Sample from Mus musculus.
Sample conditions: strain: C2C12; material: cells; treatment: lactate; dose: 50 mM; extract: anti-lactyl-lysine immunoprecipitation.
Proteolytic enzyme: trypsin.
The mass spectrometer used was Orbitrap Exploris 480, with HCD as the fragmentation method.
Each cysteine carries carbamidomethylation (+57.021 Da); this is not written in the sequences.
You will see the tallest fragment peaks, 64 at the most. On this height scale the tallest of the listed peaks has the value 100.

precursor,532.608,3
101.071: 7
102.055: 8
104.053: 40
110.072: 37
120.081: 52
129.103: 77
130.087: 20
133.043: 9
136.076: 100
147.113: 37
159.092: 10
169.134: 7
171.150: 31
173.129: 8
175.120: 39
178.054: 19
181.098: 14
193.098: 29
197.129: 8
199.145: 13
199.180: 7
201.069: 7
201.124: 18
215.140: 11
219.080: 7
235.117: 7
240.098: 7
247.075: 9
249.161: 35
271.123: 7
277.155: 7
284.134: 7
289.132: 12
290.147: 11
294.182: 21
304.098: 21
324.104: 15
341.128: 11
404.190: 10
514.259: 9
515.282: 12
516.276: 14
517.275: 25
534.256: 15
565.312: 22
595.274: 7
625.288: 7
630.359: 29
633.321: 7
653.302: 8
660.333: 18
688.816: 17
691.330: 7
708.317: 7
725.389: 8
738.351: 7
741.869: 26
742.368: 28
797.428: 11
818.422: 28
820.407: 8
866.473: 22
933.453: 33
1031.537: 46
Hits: {"IYCKPHFNQ[Deamidated]LFK": "50%", "IYCKPHFN[Deamidated]QLFK": "45%"}
The doubt is over which residue is modified.
From protein: LIM domain and actin-binding protein 1 (Lima1, Q9ERG0)
Ions assigned (top candidate): 147.113 (y1+) | 294.182 (y2+) | 797.428 (y6+) | 1031.537 (y8+) | 516.276 (y8++) | 660.333 (y10++) | 741.869 (y11++) | 277.155 (b2+) | 595.274 (b9++) | 129.103 (y1-H2O+) | 130.087 (y1-NH3+) | 633.321 (y5-NH3+) | 249.161 (a2+) | 110.072 (imm. H) | 120.081 (imm. F) | 133.043 (imm. C(cam)) | 136.076 (imm. Y) | 742.368 (y11++ isotope)